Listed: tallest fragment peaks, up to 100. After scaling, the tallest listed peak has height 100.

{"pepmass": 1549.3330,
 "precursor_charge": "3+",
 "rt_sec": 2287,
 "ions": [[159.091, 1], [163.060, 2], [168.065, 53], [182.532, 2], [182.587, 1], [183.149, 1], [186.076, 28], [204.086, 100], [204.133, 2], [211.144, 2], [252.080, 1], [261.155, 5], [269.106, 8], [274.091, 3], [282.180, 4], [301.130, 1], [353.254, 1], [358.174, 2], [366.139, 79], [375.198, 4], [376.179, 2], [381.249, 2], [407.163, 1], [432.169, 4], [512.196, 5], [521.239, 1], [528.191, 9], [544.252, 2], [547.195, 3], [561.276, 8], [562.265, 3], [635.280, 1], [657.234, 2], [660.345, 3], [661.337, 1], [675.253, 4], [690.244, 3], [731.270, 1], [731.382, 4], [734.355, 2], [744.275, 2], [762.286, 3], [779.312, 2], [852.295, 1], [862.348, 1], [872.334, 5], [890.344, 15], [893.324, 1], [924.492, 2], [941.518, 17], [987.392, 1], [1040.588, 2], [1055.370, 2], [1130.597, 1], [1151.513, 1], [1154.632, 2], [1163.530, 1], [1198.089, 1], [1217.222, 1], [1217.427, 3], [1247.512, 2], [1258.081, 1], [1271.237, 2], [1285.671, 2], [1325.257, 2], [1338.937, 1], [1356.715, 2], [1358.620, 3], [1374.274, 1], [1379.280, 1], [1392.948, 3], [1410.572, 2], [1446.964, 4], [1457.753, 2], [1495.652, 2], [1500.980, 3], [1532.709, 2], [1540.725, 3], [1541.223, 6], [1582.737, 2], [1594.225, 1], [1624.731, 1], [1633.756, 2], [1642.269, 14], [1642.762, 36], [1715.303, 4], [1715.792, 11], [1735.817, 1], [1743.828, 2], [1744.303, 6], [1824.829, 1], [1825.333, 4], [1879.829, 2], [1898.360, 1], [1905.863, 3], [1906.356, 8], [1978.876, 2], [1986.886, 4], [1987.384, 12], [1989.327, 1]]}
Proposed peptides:
1) MHYDQSQPPYYNVTAMNVPIAVWNGGK plus an N-glycan near 1566 Da; its composition is open, 90%
Peak labels: 204.09 -> HexNAc; 366.14 -> HexHexNAc; 168.07 -> HexNAc-2H2O; 1642.76 -> Y1++ 13C; 186.08 -> HexNAc-H2O; 941.52 -> y9; 890.34 -> b7; 1642.27 -> Y1++; 1987.38 -> Y5++ 13C; 1715.79 -> Y1+Fuc++ 13C; 528.19 -> Hex2HexNAc; 561.28 -> y5; 269.11 -> b2; 1906.36 -> Y4++ 13C; 1541.22 -> Y0++ 13C; 512.20 -> HexHexNAcFuc; 872.33 -> b7-H2O; 261.16 -> y3; 1715.30 -> Y1+Fuc++; 375.20 -> y4; 731.38 -> y7; 282.18 -> internal PIA; 675.25 -> b5; 1986.89 -> Y5++; 432.17 -> b3; 1825.33 -> Y3++ 13C; 660.35 -> y6; 1540.73 -> Y0++; 1905.86 -> Y4++; 547.20 -> b4; 762.29 -> b6; 1457.75 -> y14; 1285.67 -> y12; 1410.57 -> b11; 381.25 -> internal VPIA; 1154.63 -> y11; 1247.51 -> b10; 1040.59 -> y10; 744.28 -> b6-H2O; 924.49 -> y9-NH3; 1356.72 -> y13; 358.17 -> y4-NH3; 204.13 -> y2; 211.14 -> internal PI; 544.25 -> y5-NH3; 862.35 -> a7; 183.15 -> internal PI-CO; 1824.83 -> Y3++; 159.09 -> immonium W; 301.13 -> internal HY; 987.39 -> b8; 635.28 -> internal PPYYN; 521.24 -> internal PPYY

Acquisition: Enzyme: trypsin. The technique used to fragment the peptides was HCD.